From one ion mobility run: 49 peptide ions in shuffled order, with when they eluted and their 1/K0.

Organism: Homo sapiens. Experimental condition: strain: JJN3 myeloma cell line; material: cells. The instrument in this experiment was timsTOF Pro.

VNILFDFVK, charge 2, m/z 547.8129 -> 1/K0 0.868, RT 99.7 min
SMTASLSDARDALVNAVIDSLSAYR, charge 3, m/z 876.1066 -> 1/K0 1.129, RT 115.3 min
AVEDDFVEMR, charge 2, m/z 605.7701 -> 1/K0 0.890, RT 67.7 min
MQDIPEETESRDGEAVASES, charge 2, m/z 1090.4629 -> 1/K0 1.155, RT 60.6 min
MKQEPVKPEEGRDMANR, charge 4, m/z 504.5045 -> 1/K0 0.799, RT 32.9 min
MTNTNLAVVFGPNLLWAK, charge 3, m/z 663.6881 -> 1/K0 0.953, RT 108.3 min
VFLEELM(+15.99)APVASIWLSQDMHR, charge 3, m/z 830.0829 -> 1/K0 1.084, RT 108.2 min
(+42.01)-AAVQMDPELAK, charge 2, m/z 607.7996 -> 1/K0 0.903, RT 75.6 min
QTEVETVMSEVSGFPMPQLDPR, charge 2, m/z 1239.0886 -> 1/K0 1.285, RT 108.9 min
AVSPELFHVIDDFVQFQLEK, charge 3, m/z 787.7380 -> 1/K0 0.932, RT 113.7 min
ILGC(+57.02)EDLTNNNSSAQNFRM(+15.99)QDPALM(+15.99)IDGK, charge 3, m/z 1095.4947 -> 1/K0 1.045, RT 107.7 min
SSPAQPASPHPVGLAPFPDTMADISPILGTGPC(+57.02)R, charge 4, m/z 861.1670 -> 1/K0 0.889, RT 119.0 min
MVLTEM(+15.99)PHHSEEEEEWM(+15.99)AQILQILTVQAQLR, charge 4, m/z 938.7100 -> 1/K0 1.099, RT 113.4 min
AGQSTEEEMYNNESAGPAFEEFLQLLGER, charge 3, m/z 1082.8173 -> 1/K0 1.073, RT 115.1 min
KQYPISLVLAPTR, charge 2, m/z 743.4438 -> 1/K0 1.010, RT 75.0 min
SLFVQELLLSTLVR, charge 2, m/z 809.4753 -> 1/K0 1.073, RT 114.7 min
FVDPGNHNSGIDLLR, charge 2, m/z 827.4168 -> 1/K0 1.038, RT 101.0 min
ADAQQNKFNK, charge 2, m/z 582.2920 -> 1/K0 0.904, RT 11.1 min
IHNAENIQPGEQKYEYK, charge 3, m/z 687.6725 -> 1/K0 0.865, RT 41.7 min
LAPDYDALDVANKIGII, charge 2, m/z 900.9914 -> 1/K0 1.113, RT 106.2 min
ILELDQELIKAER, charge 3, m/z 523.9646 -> 1/K0 0.854, RT 81.1 min
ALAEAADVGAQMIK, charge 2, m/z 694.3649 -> 1/K0 0.960, RT 72.7 min
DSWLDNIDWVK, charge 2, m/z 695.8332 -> 1/K0 0.965, RT 103.9 min
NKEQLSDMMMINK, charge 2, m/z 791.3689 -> 1/K0 1.035, RT 63.7 min
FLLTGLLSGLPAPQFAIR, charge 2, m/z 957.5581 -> 1/K0 1.145, RT 114.7 min
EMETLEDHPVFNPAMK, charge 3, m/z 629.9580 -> 1/K0 0.948, RT 73.4 min
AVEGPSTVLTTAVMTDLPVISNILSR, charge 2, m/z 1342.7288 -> 1/K0 1.421, RT 118.8 min
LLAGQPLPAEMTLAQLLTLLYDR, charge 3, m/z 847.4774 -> 1/K0 1.087, RT 118.9 min
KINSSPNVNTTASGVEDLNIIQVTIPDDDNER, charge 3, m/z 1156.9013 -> 1/K0 1.094, RT 94.7 min
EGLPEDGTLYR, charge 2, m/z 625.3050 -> 1/K0 0.904, RT 61.1 min
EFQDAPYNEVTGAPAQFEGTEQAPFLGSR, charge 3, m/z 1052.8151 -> 1/K0 1.039, RT 97.2 min
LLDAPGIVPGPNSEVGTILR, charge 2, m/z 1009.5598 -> 1/K0 1.170, RT 97.8 min
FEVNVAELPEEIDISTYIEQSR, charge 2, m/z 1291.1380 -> 1/K0 1.327, RT 110.2 min
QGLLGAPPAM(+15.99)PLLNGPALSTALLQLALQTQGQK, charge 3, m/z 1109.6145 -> 1/K0 1.283, RT 116.7 min
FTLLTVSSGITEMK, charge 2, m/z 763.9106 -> 1/K0 1.040, RT 95.6 min
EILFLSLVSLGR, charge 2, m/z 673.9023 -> 1/K0 0.977, RT 111.6 min
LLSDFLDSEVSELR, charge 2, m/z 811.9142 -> 1/K0 1.051, RT 103.6 min
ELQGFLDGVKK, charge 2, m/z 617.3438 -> 1/K0 0.921, RT 60.9 min
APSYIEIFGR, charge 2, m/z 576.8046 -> 1/K0 0.908, RT 85.2 min
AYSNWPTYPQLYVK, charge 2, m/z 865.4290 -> 1/K0 1.142, RT 90.4 min
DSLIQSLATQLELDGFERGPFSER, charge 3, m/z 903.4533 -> 1/K0 1.048, RT 114.1 min
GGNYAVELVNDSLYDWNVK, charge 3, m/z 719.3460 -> 1/K0 0.936, RT 105.4 min
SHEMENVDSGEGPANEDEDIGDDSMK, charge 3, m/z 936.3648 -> 1/K0 0.957, RT 59.1 min
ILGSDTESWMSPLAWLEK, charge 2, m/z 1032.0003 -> 1/K0 1.169, RT 113.5 min
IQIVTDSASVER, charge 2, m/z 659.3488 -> 1/K0 0.945, RT 56.1 min
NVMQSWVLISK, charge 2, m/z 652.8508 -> 1/K0 0.950, RT 89.2 min
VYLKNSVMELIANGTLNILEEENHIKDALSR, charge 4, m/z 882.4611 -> 1/K0 1.056, RT 115.3 min
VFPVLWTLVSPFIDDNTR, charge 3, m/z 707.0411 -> 1/K0 0.894, RT 118.8 min
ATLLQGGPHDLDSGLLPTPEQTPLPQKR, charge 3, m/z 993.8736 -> 1/K0 1.044, RT 112.5 min